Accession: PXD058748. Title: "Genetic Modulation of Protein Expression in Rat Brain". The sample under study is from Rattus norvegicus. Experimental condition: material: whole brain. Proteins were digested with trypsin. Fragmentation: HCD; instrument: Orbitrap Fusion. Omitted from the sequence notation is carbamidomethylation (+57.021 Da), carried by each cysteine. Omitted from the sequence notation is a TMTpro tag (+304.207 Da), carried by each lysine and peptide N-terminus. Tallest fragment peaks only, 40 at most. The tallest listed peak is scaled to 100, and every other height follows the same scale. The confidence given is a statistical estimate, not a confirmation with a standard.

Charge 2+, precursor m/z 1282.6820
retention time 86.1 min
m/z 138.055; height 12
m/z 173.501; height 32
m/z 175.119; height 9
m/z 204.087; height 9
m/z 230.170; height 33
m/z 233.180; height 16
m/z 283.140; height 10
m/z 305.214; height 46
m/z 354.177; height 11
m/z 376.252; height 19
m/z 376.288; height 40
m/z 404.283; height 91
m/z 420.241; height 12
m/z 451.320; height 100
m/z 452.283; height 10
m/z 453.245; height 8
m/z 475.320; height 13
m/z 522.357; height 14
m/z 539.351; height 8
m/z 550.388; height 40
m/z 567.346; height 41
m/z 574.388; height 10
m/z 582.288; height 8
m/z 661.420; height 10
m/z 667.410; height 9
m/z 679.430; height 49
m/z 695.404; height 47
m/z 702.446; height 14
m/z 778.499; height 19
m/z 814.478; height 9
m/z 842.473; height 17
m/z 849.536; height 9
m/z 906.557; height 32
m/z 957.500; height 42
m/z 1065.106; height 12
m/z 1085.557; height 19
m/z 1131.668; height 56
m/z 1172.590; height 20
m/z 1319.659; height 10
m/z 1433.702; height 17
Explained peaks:
ion	m/z
int(PQG)	283.140
cleaved tag	305.214
int(PQGA)	354.177
a1	376.288
b1	404.283
y1	451.320
int(PQGAV)	453.245
a2	539.351
y2	550.388
b2	567.346
int(PQGAVE)	582.288
y3-H2O	661.420
a3	667.410
y3	679.430
b3	695.404
y4	778.499
a4	814.478
b4	842.473
y5	849.536
y6	906.557
b5	957.500
b6	1085.557
y8	1131.668
b7	1172.590
b8	1319.659
b9	1433.702
Sequence: VYQFDQSFNPQGAVEVK
Certainty: very strong, 99%
Mods: only the fixed ones; Molecular formula: C105[13C]14H180N24[15N]4O34; Theoretical neutral mass: 2563.3568 Da; Bonds covered: 15 of 16; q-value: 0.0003; Residues whose order the peaks leave open: P10-Q11